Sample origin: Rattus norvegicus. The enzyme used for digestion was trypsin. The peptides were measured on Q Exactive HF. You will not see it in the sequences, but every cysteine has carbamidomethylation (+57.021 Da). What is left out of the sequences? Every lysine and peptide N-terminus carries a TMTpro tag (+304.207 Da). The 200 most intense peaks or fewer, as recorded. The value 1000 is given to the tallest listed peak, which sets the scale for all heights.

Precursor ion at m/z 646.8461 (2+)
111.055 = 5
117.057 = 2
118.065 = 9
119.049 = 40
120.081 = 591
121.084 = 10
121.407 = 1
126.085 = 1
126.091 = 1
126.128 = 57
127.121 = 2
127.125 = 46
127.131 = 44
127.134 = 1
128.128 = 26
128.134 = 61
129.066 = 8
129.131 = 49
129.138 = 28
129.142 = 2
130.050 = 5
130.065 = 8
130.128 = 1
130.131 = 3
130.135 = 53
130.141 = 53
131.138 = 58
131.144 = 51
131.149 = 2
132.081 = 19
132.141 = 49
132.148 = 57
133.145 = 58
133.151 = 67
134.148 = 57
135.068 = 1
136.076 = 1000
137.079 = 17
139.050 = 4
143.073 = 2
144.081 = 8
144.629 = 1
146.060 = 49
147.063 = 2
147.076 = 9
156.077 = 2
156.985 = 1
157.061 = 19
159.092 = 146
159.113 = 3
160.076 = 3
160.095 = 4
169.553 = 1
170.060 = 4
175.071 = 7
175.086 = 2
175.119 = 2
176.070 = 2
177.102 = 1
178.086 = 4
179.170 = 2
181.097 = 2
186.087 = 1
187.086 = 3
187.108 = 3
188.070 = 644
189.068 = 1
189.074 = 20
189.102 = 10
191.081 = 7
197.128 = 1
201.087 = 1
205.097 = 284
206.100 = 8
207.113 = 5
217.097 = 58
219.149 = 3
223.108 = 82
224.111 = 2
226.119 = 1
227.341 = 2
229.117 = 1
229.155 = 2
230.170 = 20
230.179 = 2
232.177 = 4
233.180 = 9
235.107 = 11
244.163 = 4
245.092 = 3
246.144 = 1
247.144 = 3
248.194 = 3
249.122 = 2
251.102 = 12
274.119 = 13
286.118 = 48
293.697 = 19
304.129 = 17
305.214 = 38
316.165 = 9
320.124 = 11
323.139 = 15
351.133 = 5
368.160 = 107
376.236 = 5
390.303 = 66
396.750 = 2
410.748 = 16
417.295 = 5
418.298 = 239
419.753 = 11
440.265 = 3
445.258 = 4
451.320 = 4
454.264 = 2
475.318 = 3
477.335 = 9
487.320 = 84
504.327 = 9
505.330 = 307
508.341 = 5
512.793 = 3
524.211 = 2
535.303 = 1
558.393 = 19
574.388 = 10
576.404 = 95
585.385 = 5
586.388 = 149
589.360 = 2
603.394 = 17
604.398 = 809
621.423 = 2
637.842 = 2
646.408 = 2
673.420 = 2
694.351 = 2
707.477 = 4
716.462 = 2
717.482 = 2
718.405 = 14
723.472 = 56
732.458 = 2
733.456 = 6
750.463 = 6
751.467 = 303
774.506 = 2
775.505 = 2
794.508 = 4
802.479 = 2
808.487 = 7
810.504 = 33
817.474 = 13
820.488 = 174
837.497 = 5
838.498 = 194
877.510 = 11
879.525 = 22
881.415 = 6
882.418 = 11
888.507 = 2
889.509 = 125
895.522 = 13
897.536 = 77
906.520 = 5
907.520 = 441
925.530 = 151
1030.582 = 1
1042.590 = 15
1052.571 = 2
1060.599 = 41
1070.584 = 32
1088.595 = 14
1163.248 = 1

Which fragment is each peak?
205.097 [y1 +W], 368.160 [y2 +Y], 418.298 [b1 +I], 505.330 [b2 +S], 604.398 [b3 +V], 751.467 [b4 +F], 838.498 [b5 +S], 925.530 [b6 +S], 1088.595 [b7 +Y], 187.086 [y1-H2O], 524.211 [y4-H2O], 487.320 [b2-H2O], 586.388 [b3-H2O], 733.456 [b4-H2O], 820.488 [b5-H2O], 907.520 [b6-H2O], 1070.584 [b7-H2O], 390.303 [a1], 477.335 [a2], 576.404 [a3], 723.472 [a4], 810.504 [a5], 897.536 [a6], 1060.599 [a7], 637.842 [parent-H2O++], 147.076 [internal SS-CO], 157.061 [internal SS-H2O], 159.113 [internal SV-CO], 175.071 [internal SS], 187.108 [internal SV], 207.113 [internal FS-CO], 217.097 [internal FS-H2O], 219.149 [internal VF-CO], 223.108 [internal SY-CO], 235.107 [internal FS], 247.144 [internal VF], 251.102 [internal SY], 120.081 [imm. F], 136.076 [imm. Y], 159.092 [imm. W], 305.214 [intact tag], 126.128 [reporter ion], 127.121 [reporter ion], 127.125 [reporter ion], 127.131 [reporter ion], 127.134 [reporter ion], 128.128 [reporter ion], 128.134 [reporter ion], 129.131 [reporter ion], 129.138 [reporter ion], 129.142 [reporter ion], 130.128 [reporter ion], 130.131 [reporter ion], 130.135 [reporter ion], 130.141 [reporter ion], 131.138 [reporter ion], 131.144 [reporter ion], 131.149 [reporter ion], 132.141 [reporter ion], 132.148 [reporter ion], 133.145 [reporter ion], 133.151 [reporter ion], 134.148 [reporter ion], 121.084 [imm. F M+1], 137.079 [imm. Y M+1], 160.095 [imm. W M+1], 206.100 [y1 M+1], 224.111 [internal SY-CO M+1]

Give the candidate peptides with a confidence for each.
ISVFSSYW - 99%